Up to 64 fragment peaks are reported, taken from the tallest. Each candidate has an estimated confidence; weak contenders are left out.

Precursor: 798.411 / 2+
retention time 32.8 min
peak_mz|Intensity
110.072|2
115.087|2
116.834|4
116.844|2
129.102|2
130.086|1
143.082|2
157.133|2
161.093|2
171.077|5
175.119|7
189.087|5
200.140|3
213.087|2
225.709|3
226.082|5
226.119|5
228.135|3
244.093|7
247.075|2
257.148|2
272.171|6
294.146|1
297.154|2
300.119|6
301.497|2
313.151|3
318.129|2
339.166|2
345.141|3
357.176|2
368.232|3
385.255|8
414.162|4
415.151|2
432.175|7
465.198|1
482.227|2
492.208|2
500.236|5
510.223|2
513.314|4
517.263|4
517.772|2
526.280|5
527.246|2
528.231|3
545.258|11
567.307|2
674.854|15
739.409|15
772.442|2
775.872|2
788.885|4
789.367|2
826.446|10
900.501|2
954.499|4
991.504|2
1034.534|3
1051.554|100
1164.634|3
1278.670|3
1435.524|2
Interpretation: STENLPQSPEQPLR - 90%
Modifications: none; Monoisotopic mass: 1594.7951 Da; Cleavages seen: 10 of 13; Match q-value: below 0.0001; Protein match: D-alanine--D-alanine ligase (ddl, A0ABY6ICB1); Observed mass: 1594.807 Da
Peak identities:
161.09 a2
171.08 b2-H2O
175.12 y1
189.09 b2
200.14 internal-NL-CO
226.08 internal-EN-H2O
226.12 internal-PQ
228.14 internal-NL
244.09 internal-EN
300.12 b3-H2O
313.15 internal-PQS
318.13 b3
339.17 internal-ENL-H2O
345.14 internal-TEN
357.18 internal-ENL
368.23 y3-NH3
385.26 y3
414.16 b4-H2O
415.15 b4-NH3
432.18 b4
513.31 y4
517.26 a5
517.77 y9-NH3^2
526.28 y9^2
527.25 b5-H2O
528.23 b5-NH3
545.26 b5
739.41 y6
826.45 y7
954.50 y8
1034.53 y9-NH3
1051.55 y9
1164.63 y10
1278.67 y11

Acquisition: The origin of the sample is Streptomyces peucetius subsp. caesius. The digest was prepared with trypsin. The fragmentation method was HCD, and the measurements were made on Q Exactive HF.